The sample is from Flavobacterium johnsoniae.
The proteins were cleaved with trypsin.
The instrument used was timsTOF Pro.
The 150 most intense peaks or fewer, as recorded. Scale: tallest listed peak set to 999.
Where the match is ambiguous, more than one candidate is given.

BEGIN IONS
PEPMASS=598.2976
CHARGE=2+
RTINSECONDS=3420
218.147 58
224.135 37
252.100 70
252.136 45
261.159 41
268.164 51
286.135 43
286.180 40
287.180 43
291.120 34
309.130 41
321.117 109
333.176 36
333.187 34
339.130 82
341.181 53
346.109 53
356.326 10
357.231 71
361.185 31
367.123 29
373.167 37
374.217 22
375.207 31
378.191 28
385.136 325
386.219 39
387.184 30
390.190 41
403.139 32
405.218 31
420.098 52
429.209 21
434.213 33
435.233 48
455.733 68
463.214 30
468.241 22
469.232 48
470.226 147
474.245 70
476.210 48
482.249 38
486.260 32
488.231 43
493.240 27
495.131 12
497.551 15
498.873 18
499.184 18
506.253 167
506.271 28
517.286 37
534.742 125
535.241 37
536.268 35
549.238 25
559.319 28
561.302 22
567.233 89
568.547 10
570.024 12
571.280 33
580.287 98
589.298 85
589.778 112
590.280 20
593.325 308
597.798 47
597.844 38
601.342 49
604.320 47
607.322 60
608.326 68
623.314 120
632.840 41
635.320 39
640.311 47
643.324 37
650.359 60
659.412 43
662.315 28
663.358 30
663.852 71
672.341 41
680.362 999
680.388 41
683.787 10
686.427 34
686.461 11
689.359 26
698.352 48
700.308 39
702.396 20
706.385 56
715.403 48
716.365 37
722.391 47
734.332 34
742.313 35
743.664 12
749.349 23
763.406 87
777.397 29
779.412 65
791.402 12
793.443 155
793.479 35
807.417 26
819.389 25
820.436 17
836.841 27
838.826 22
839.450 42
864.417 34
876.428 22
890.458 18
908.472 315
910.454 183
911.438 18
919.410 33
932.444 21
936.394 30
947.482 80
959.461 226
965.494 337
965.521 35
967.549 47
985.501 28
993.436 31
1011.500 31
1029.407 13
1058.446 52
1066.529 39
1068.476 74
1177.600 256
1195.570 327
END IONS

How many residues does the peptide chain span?
Peptide length = 11 residues.

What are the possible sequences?
ETGDISLFDAK (confidence 0.99)

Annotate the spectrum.
mz,ion
218.147,y2
333.176,y3
373.167,int(GDIS)
385.136,b4-H2O
387.184,int(TGDI)
403.139,b4
463.214,y4-NH3
474.245,y9-H2O(2+)
589.298,parent-H2O(2+)
589.778,parent-NH3(2+)
590.280,parent-NH3(2+) 13C
593.325,y5
680.362,y6
793.443,y7
890.458,y8-H2O
908.472,y8
947.482,y9-H2O
965.494,y9
1066.529,y10

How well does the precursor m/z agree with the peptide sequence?
Error in ppm: +3.2 (calculated m/z 598.2957).

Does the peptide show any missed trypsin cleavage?
None were missed.